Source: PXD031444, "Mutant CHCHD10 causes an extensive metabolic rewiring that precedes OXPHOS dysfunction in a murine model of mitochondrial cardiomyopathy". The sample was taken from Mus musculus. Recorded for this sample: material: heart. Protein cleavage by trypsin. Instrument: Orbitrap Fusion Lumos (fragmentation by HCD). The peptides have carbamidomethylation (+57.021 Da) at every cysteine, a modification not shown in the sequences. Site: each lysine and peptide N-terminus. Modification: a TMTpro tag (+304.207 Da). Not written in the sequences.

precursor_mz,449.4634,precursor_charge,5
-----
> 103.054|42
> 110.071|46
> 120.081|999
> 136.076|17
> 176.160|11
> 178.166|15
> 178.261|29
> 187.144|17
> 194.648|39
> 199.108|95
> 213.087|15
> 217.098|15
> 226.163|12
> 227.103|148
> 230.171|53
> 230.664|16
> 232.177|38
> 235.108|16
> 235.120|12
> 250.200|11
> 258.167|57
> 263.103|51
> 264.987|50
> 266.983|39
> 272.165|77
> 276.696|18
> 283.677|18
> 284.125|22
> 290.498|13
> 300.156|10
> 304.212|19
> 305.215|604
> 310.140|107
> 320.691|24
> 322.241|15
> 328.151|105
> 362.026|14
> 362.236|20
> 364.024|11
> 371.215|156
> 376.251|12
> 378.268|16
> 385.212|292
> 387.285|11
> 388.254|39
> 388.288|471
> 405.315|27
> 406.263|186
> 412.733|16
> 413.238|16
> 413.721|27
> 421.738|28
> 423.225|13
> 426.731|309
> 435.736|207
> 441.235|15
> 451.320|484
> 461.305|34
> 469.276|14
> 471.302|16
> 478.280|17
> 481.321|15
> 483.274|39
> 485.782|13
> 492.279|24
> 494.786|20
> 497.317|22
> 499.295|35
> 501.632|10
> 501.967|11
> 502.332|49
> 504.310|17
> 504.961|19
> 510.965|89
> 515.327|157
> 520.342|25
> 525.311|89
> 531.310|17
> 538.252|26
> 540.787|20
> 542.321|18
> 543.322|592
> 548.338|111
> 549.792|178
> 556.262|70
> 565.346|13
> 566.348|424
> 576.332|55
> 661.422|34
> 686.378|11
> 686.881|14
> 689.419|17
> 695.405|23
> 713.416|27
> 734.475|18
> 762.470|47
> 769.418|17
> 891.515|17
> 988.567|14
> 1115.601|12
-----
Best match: THPETLDKFDK
Match confidence: confident
Elemental formula: C83[13C]21H166N18[15N]6O29
Explained intensity: 75%
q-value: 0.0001
From protein: Myoglobin (Mb, P04247)
Location: 36-46
Organism: Mus musculus
Neutral mass: 2242.281 Da
Order not shown by the fragments: none
Peak identities:
| m/z | ion |
|---|---|
| 451.320 | y1 +K |
| 226.163 | y1 2+ |
| 566.348 | y2 +D |
| 283.677 | y2 2+ |
| 713.416 | y3 +F |
| 406.263 | b1 +T |
| 543.322 | b2 +H |
| 272.165 | b2 2+ |
| 320.691 | b3 2+ +P |
| 769.418 | b4 +E |
| 385.212 | b4 2+ |
| 435.736 | b5 2+ +T |
| 492.279 | b6 2+ +L |
| 549.792 | b7 2+ +D |
| 510.965 | b8 3+ +K |
| 548.338 | y2-H2O |
| 695.405 | y3-H2O |
| 525.311 | b2-H2O |
| 426.731 | b5-H2O 2+ |
| 483.274 | b6-H2O 2+ |
| 540.787 | b7-H2O 2+ |
| 378.268 | a1 |
| 515.327 | a2 |
| 199.108 | int. PE-CO |
| 227.103 | int. PE |
| 235.108 | int. FD-CO |
| 235.120 | int. HP |
| 263.103 | int. FD |
| 310.140 | int. PET-H2O |
| 328.151 | int. PET |
| 441.235 | int. PETL |
| 556.262 | int. PETLD |
| 661.422 | int. LDK |
| 762.470 | int. TLDK |
| 988.567 | int. PETLDK |
| 110.071 | H immonium |
| 120.081 | F immonium |
| 305.215 | cleaved tag |